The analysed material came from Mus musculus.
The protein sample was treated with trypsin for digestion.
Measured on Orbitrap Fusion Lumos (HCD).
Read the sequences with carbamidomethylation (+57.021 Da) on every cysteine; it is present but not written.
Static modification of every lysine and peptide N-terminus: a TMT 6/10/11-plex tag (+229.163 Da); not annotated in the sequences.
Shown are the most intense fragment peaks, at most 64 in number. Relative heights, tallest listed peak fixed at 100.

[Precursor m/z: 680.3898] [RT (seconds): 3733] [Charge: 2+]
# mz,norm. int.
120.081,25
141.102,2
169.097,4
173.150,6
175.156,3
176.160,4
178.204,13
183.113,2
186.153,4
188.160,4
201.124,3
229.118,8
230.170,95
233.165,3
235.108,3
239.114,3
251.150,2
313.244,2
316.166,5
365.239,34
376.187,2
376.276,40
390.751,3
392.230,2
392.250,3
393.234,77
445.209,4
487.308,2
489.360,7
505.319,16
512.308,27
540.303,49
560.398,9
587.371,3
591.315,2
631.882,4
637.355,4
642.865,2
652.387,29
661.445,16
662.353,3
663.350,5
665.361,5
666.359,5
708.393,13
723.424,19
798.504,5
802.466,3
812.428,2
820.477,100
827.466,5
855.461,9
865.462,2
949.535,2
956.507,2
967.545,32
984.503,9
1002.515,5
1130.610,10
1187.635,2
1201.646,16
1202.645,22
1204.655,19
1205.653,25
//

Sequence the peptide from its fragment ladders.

The 2+ precursor ion, m/z 680.3898, has neutral mass 1358.765 Da.

The y ions, taken from the C-terminus, build up from water plus a proton (19.018):
y1 376.276: +357.258 = K(+229.16)
y2 505.319: +129.043 = E
y3 652.387: +147.068 = F
y4 723.424: +71.037 = A
y5 820.477: +97.053 = P
y6 967.545: +147.068 = F
Final y -> MH+: 392.23 = Y with the terminal +229.16

b ions: N-terminus first, starting mass one proton (1.007):
b1 393.234: +392.227 = Y with the terminal +229.16
b2 540.303: +147.069 = F
b3 637.355: +97.052 = P
b4 708.393: +71.038 = A
b5 855.461: +147.068 = F
b6 984.503: +129.042 = E
Gap between the last b ion and the whole peptide (MH+, less water): 357.26 = K(+229.16)

The peptide in the match is YFPAFEK, at 1358.764 Da by calculation.

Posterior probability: 0.99
Explained peaks:
820.477  y5
230.170  cleaved tag
393.234  b1
540.303  b2
376.276  y1
365.239  a1
967.545  y6
652.387  y3
512.308  a2
120.081  Imm-F
723.424  y4
505.319  y2
708.393  b4
855.461  b5
984.503  b6
827.466  a5
316.166  internal FPA
445.209  internal PAFE
169.097  internal PA
637.355  b3
802.466  y5-H2O
956.507  a6
949.535  y6-H2O
141.102  internal PA-CO
487.308  y2-H2O